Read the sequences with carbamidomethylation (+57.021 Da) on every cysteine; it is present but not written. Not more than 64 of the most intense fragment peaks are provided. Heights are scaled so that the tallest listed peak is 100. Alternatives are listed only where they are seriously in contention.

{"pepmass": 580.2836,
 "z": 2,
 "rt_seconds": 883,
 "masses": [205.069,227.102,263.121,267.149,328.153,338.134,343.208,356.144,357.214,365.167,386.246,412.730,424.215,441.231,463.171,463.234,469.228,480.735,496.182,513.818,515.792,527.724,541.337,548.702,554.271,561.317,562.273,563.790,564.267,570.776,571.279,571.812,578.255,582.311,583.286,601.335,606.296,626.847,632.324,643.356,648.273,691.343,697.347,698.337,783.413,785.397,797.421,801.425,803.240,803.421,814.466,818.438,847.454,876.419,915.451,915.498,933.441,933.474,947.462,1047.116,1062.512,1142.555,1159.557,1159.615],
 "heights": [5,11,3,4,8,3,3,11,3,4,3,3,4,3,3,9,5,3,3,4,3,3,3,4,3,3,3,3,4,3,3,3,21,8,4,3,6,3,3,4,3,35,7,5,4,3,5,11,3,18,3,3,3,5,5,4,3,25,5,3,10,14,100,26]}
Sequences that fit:
1) PEEILDVCGK - firm
Modified residues: only the fixed ones; Formula: C49H82N12O18S; Calculated mass: 1158.5591 Da; Precursor error: -5.5 ppm; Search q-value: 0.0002; Protein match: DNA-directed RNA polymerase subunit beta' (rpoC, B2UQY1); Position in protein: 1208-1217; Protein's organism: Akkermansia muciniphila; Specificity: one end was not made by the enzyme
Annotation: precursor (1159.56), y6 (691.34), y8 (933.47), y5 (578.26), b2 (227.10), b3 (356.14), y9 (1062.51), y4 (463.23), a3 (328.15), b5 (582.31), b6 (697.35), b4 (469.23), y8-H2O (915.45), b3-H2O (338.13), a4 (441.23), precursor-H2O^2 (571.28)

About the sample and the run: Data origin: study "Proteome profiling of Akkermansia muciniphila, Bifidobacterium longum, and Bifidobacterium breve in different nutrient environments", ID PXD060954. This one is from Akkermansia muciniphila ATCC BAA-835. Experimental condition: strain: ATCC BAA-835; treatment: monoculture; medium: BHI base medium; material: cell pellet; time: 24 h. enzyme=trypsin. The instrument used was timsTOF Pro.